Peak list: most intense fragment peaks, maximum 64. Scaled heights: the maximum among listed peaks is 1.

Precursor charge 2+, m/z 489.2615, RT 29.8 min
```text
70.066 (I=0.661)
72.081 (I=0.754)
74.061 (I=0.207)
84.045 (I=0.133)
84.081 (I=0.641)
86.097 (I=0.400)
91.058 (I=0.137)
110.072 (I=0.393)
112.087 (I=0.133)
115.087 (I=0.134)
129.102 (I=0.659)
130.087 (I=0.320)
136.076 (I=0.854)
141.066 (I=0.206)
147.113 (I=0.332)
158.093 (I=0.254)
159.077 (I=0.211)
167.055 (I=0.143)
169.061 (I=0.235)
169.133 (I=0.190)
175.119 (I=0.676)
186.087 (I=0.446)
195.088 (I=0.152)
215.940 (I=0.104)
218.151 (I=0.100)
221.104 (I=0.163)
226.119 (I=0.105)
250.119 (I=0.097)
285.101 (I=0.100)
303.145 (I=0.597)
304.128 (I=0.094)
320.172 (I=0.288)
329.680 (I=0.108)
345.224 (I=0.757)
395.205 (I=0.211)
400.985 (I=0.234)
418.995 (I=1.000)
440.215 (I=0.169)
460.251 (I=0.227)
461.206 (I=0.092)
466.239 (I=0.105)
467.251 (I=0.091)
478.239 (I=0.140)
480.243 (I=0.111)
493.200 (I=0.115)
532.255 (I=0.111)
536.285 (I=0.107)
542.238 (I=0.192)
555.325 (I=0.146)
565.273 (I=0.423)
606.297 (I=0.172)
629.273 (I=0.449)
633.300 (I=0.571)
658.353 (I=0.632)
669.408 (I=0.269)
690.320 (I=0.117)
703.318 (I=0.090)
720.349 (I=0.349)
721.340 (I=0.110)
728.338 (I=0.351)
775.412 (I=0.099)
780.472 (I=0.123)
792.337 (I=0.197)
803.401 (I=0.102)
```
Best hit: YRPTN[Deamidated]GLR - 98%
Modifications: deamidation on N5 | Chemical formula: C42H68N14O13 | Calculated mass: 976.5090 Da | Precursor mass error: -0.6 ppm | Bonds covered: 5 of 7 | Protein's organism: Segatella baroniae | Observed mass: 976.508 Da
Labelled peaks: imm(P) (70.066), imm(T) (74.061), imm(L/I) (86.097), imm(R-NH3) (112.087), imm(Y) (136.076), y1-NH3 (158.093), y1 (175.119), b2-NH3 (303.145), b2 (320.172), y6²⁺ (329.680), y3 (345.224), y4 (460.251), b5 (633.300), y6 (658.353), b6 (690.320), a7 (775.412), b7 (803.401)

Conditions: Sample origin: Segatella baroniae B14. Sample details: strain: B14; material: cells; medium: M2-B. The peptides result from digestion with trypsin. Instrument: Q Exactive HF, HCD.